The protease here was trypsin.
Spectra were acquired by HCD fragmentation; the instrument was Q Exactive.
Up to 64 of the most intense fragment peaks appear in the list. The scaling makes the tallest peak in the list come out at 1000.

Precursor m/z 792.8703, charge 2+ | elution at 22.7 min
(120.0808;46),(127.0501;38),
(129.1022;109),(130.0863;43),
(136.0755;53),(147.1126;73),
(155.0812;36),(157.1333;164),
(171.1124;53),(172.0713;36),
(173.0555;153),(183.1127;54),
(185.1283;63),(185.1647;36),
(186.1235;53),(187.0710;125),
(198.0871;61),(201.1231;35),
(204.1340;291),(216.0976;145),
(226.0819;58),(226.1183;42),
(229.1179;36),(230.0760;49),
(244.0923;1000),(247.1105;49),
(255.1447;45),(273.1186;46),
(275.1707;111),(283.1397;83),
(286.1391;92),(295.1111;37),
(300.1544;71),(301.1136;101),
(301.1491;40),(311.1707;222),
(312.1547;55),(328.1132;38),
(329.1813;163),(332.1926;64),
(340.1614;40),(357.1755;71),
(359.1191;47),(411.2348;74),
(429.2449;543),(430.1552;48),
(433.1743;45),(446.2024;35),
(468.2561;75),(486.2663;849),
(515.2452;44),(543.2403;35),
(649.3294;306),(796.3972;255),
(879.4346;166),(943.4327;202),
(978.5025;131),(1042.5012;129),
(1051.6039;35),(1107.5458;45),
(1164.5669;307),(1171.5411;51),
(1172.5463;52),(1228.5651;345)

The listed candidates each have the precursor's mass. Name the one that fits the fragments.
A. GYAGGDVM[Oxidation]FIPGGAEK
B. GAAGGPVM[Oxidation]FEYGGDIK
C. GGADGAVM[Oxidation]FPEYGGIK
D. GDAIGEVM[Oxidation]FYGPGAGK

D; GDAIGEVM[Oxidation]FYGPGAGK.

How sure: high, 99%
Peak annotations: 244.0923: b3, 486.2663: y6, 429.2449: y5, 1228.5651: y12, 1164.5669: y12-CH4SO, 649.3294: y7, 204.1340: y2, 796.3972: y8, 943.4327: y9, 879.4346: y9-CH4SO, 157.1333: internal AI-CO, 329.1813: a4, 173.0555: b2, 216.0976: a3, 978.5025: y10-CH4SO, 1042.5012: y10, 187.0710: internal DA, 275.1707: y3, 129.1022: y1-H2O, 286.1391: internal GEV, 283.1397: internal GPGA, 147.1126: y1, 300.1544: internal DAI, 357.1755: b4, 332.1926: y4, 185.1283: internal AI, 226.0819: b3-H2O, 136.0755: imm. Y, 171.1124: internal IG, 186.1235: y2-H2O, 1172.5463: y11 isotope, 1171.5411: y11, 247.1105: internal VM[Oxidation], 120.0808: imm. F, 1107.5458: y11-CH4SO, 433.1743: internal GEVM[Oxidation], 515.2452: a6, 130.0863: y1-NH3, 226.1183: internal PGA, 295.1111: internal M[Oxidation]F, 229.1179: internal EV, 155.0812: internal GP, 201.1231: internal EV-CO, 543.2403: b6